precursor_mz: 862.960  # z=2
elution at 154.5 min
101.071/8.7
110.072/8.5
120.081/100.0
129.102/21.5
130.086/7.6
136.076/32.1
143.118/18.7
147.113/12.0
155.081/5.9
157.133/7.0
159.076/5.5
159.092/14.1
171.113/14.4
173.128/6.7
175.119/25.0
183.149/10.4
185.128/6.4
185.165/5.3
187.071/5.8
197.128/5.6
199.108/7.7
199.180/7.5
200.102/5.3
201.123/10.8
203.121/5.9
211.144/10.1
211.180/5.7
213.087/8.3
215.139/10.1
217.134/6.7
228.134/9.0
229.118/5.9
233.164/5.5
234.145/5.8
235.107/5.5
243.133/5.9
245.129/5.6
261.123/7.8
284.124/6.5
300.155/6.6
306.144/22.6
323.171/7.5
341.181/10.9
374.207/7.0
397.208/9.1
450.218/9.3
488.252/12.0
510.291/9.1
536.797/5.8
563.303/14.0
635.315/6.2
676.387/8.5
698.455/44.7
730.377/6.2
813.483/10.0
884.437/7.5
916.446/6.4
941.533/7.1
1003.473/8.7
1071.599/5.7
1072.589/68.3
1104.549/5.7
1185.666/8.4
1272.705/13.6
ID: TGFFSLPN[+0.9840]ALILSESK
Estimated confidence: 95%
Also possible: none
Modifications: deamidation on N8; Theoretical neutral mass: 1723.9033 Da; Matched intensity: 44%; Cleavages seen: 10 of 15; Measured neutral mass: 1723.905 Da; Stretches of unproven order: T1-G2, P7-L10, S13-E14
Fragment annotation:
120.081: immonium F
129.102: y1-H2O
130.086: y1-NH3
147.113: y1
159.076: b2
234.145: y2
284.124: int PN[+0.9840]A
300.155: int N[+0.9840]AL
306.144: b3
397.208: int LPN[+0.9840]A
450.218: y4
510.291: int PN[+0.9840]ALI
536.797: y10^2
563.303: y5
635.315: b6-H2O
676.387: y6
1072.589: y10
1185.666: y11
1272.705: y12

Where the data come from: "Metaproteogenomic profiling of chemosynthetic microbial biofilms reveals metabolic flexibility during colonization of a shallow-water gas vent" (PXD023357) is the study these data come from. Experimental condition: organism: microbial mat metagenome (Epsilon- and Gammaproteobacteria); material: filamentous microbial biofilm; setting: shallow-water marine gas vent, about 3 m depth; extract: total protein, Laemmli buffer and urea, in-gel trypsin digest; method: label-free nanoLC-MS/MS, C18, Q Exactive HF, data-dependent acquisition. Peptides were produced with trypsin as the protease.